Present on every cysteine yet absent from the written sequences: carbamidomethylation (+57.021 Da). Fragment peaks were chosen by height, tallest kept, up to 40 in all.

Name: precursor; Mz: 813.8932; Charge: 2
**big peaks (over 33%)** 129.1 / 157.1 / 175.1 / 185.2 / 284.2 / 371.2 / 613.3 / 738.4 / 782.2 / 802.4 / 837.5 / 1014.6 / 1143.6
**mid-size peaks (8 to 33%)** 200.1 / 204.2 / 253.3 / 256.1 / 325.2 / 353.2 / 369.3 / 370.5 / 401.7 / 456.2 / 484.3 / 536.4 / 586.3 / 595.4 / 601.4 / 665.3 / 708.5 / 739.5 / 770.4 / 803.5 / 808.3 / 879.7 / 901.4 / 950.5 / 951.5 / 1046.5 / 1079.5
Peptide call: SPADIELVHEVM(ox)DR [99%]
Monoisotopic mass: 1625.7719 Da
Precursor error: -0.0 ppm
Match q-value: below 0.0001
Taxon: Mycolicibacterium smegmatis
Precursor neutral mass: 1625.772 Da
Fragment assignments:
a_2 157.1
y_1 175.1
b_2 185.2
b_3 256.1
b_4-H2O 353.2
b_4 371.2
a_5 456.2
b_5 484.3
y_4 536.4
b_6-H2O 595.4
b_6 613.3
y_5 665.3
y_13++ 770.4
y_6 802.4
y_6 M+1 803.5
y_7 901.4
y_8 1014.6
y_9 1143.6

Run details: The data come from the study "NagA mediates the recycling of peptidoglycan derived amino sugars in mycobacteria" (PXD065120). The sample was taken from Mycolicibacterium smegmatis. Recorded for this sample: material: whole cells; medium: Middlebrook 7H9; time: mid-exponential phase (OD600 0.8); genotype: wild type. Protease: trypsin. The spectra were recorded on Orbitrap Fusion. Fragments were measured at unit resolution, so match them within 0.5 m/z.